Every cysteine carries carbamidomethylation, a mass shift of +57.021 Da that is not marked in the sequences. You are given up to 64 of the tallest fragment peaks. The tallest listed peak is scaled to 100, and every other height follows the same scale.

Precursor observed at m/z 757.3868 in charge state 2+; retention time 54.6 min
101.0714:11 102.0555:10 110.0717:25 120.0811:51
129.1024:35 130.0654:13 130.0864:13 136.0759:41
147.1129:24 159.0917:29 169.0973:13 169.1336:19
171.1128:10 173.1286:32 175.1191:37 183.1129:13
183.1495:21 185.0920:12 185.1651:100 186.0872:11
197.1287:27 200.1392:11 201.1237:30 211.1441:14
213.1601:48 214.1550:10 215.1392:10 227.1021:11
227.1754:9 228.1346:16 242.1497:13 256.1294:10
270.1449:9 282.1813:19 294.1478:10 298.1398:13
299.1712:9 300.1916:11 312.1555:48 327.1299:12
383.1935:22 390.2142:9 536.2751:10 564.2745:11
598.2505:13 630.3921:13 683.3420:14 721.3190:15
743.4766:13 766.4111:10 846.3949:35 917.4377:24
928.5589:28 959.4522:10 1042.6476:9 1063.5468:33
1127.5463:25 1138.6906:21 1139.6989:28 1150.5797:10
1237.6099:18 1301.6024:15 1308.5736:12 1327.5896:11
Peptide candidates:
1) VLSSPAEFFELM[Oxidation]K (99%)
Mods: oxidation on M12
Molecular formula: C70H108N14O21S
Theoretical neutral mass: 1512.7534 Da
Error: +3.7 ppm
Matched intensity: 41%
Backbone bonds with an ion: 8 of 12
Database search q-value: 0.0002
Protein: CDP-diacylglycerol--glycerol-3-phosphate 3-phosphatidyltransferase, mitochondrial (PGS1, Q32NB8)
Protein positions: 99-111
Species: Homo sapiens
Residues the ladder does not order: V1-L2, P5-A6, E7-F8, E10-L11
Marked peaks: a2 185.1651, immonium F 120.0811, b2 213.1601, y1-H2O 129.1024, y9-CH4SO 1063.5468, y9 1127.5463, y1 147.1129, b3-H2O 282.1813, y11-CH4SO 1237.6099, int(PAEFFE) 721.3190, y11 1301.6024, y5 683.3420, y1-NH3 130.0864, int(PAE) 298.1398, y9²⁺ 564.2745, b3 300.1916, y7 959.4522, int(SPA) 256.1294, y2 294.1478, immonium E 102.0555, y6-CH4SO 766.4111, y4 536.2751, y10-CH4SO 1150.5797
Probably co-isolated: QLENGTTLGQSPLGQIQLTIR/3 at m/z 756.42, with y1 175.1191, b2 242.1497, y5 630.3921, y6 743.4766, y8 928.5589, y10 1138.6906

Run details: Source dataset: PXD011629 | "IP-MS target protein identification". Sample conditions: material: SDS-PAGE gel band of immunoprecipitate; treatment: immunoprecipitation with monoclonal antibody; extract: antibody pull-down, in-gel digest. Cleaved with trypsin. Fragmentation: HCD.